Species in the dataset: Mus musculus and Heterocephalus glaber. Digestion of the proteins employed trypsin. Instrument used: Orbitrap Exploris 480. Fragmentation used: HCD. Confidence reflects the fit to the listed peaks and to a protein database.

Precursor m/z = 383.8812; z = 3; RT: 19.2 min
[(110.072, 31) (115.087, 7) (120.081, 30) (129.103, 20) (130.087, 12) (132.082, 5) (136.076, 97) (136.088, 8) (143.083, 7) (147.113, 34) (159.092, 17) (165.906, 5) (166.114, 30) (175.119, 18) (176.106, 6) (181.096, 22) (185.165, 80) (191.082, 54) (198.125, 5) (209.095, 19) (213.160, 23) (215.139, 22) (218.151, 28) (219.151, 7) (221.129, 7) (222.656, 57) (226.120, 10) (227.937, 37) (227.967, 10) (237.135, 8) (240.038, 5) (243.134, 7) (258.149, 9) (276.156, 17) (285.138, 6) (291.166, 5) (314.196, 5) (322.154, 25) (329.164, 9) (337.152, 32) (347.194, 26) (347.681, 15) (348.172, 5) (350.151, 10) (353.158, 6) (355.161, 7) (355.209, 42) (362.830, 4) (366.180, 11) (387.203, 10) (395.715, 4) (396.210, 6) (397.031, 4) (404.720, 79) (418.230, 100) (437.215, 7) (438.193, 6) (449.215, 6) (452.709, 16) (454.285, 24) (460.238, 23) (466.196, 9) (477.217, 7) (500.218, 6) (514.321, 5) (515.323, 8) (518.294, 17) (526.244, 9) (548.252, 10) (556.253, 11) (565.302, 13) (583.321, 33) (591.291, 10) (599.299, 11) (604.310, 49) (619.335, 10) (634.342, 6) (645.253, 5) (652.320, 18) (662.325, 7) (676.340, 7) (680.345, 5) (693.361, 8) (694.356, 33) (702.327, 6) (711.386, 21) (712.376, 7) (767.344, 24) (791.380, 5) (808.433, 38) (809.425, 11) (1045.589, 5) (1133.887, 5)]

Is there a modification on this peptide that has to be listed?
None to report.

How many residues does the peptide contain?
10 amino acid residues.

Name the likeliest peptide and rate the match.
VIEPQEVHAK, 99%

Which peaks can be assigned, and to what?
* 185.165 = a2
* 404.720 = y7^2+
* 355.209 = y3
* 808.433 = y7
* 147.113 = y1
* 583.321 = y5
* 694.356 = y6-17
* 337.152 = int(EPQ-18)
* 110.072 = immonium H
* 218.151 = y2
* 213.160 = b2
* 460.238 = y8-18^2+
* 711.386 = y6
* 129.103 = y1-18
* 347.681 = y6-17^2+
* 130.087 = y1-17
* 366.180 = int(EVH)
* 591.291 = int(PQEVH)
* 693.361 = y6-18
* 437.215 = int(EVHA)
* 662.325 = int(PQEVHA)
* 355.161 = int(EPQ)
* 396.210 = y7-17^2+
* 395.715 = y7-18^2+

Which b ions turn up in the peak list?
b2.